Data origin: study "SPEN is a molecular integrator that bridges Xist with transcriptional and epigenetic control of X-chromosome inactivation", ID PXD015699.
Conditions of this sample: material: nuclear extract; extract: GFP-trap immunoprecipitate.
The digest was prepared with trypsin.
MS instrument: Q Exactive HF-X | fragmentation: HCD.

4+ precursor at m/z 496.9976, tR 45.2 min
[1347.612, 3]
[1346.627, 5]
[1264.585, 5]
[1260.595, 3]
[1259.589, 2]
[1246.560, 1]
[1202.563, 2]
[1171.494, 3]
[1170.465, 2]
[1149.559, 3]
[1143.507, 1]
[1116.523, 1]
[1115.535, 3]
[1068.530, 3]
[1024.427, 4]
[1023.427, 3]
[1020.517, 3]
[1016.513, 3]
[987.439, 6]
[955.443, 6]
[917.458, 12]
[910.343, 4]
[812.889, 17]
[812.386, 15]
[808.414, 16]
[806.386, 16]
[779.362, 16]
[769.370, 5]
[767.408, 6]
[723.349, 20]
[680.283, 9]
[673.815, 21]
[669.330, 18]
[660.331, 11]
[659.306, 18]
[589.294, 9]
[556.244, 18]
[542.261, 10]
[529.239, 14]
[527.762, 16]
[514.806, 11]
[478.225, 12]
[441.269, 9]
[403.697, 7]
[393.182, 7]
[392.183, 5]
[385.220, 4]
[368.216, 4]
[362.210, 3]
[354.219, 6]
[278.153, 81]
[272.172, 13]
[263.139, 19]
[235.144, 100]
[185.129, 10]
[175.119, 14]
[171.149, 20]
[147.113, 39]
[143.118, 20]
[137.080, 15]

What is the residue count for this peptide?
Residues: 17.

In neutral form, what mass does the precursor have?
That works out to 1983.961 Da: (m/z − 1.00728) × 4.

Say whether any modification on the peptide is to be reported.
No modification to report.

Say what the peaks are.
147.113: y1+, 278.153: y2+, 393.182: y3+, 556.244: y4+, 669.330: y5+, 806.386: y6+, 403.697: y6++, 1020.517: y8+, 1149.559: y9+, 1264.585: y10+, 812.386: y14++, 263.139: b2+, 362.210: b3+, 235.144: a2+, 392.183: int(IYD), 529.239: int(HIYD), 812.889: y14++ iso1

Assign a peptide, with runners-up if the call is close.
#1 YVVSGSKDETIHIYDMK, probability 0.99